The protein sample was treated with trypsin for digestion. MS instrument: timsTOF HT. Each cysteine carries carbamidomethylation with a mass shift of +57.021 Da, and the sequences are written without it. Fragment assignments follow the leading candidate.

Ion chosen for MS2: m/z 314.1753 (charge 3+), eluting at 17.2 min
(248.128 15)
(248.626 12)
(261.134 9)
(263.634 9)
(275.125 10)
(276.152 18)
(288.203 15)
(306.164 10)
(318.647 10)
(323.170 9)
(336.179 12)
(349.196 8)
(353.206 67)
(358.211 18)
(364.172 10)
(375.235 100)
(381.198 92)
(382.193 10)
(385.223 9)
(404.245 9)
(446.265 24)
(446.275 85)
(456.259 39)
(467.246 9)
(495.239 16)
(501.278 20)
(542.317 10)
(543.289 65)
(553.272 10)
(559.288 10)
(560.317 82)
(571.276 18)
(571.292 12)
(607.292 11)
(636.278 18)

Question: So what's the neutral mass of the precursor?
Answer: 939.504 Da, i.e. (m/z − 1.00728) × 3.

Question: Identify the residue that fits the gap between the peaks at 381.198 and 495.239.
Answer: The difference is 114.041, which corresponds to asparagine (N), residue mass 114.043.

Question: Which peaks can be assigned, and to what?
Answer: y2 at 288.203; y3 at 375.235; y4 at 446.275; y5 at 560.317; y6^2+ at 349.196; b3 at 381.198; b4 at 495.239; b4^2+ at 248.128; y3-17 at 358.211; y5-17 at 543.289; b3-17 at 364.172; b5-17^2+ at 275.125; b6-17 at 636.278; b6-17^2+ at 318.647; a3 at 353.206; a4 at 467.246

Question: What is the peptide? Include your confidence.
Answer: RSHNASLR, very strong

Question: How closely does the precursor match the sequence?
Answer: theoretical_mz=314.1739; error=+4.5 ppm.

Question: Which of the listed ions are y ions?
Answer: y2, y3, y4, y5 and y6.